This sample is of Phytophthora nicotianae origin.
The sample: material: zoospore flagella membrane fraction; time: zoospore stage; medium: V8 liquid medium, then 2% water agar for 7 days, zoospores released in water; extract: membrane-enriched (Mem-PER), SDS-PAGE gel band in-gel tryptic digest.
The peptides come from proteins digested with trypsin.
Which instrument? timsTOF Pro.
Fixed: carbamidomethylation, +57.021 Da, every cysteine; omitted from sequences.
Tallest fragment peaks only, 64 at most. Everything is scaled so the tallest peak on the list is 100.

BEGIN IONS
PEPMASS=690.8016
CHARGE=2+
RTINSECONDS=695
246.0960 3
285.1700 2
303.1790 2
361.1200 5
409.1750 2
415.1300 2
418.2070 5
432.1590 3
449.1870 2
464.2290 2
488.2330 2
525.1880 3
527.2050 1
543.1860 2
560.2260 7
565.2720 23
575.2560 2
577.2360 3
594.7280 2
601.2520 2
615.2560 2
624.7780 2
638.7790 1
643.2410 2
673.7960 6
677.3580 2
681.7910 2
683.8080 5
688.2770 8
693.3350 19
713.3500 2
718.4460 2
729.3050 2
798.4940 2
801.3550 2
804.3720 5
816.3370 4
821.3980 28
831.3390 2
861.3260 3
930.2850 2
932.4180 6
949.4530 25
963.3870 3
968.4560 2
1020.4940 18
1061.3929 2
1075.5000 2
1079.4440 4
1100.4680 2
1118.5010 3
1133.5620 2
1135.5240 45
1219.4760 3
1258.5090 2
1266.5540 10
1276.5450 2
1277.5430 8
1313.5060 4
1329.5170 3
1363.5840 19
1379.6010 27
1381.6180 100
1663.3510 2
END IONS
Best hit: NMDAQQQFDQR - 99%
Molecular formula: C55H85N19O21S
Theoretical neutral mass: 1379.5888 Da
Precursor mass error: -0.1 ppm
Bonds covered: 9 of 10
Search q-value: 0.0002
Residues the ladder does not order: Q10-R11
Fragment annotation:
303.1790 → y_2
418.2070 → y_3
565.2720 → y_4
693.3350 → y_5
821.3980 → y_6
949.4530 → y_7
1020.4940 → y_8
1135.5240 → y_9
1266.5540 → y_10
246.0960 → b_2
361.1200 → b_3
432.1590 → b_4
688.2770 → b_6
816.3370 → b_7
285.1700 → y_2-H2O
804.3720 → y_6-NH3
932.4180 → y_7-NH3
1118.5010 → y_9-NH3
624.7780 → y_10-H2O(2+)
415.1300 → b_4-NH3
543.1860 → b_5-NH3